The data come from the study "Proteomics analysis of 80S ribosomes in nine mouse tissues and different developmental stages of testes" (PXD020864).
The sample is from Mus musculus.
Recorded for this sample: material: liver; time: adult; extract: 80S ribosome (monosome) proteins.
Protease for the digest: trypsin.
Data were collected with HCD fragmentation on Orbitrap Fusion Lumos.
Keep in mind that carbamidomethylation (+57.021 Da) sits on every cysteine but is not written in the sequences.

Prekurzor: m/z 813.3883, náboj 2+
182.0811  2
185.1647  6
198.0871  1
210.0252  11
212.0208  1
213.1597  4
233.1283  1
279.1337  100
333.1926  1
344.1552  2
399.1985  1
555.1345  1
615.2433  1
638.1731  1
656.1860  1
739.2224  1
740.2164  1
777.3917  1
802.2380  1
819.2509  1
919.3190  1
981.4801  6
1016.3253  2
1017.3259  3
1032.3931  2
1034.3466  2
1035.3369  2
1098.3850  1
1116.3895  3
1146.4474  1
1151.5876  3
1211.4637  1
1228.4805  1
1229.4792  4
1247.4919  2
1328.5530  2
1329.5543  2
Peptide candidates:
1. ATNGMGIGFSNGSVWK | 0.90
PTMs: none
Molecular formula: C71H108N20O22S
Matched intensity: 7%
Protein's organism: Mus musculus
Peak identities: [(333.1926, "y2"), (344.1552, "b4"), (777.3917, "y7"), (981.4801, "y9"), (1151.5876, "y11")]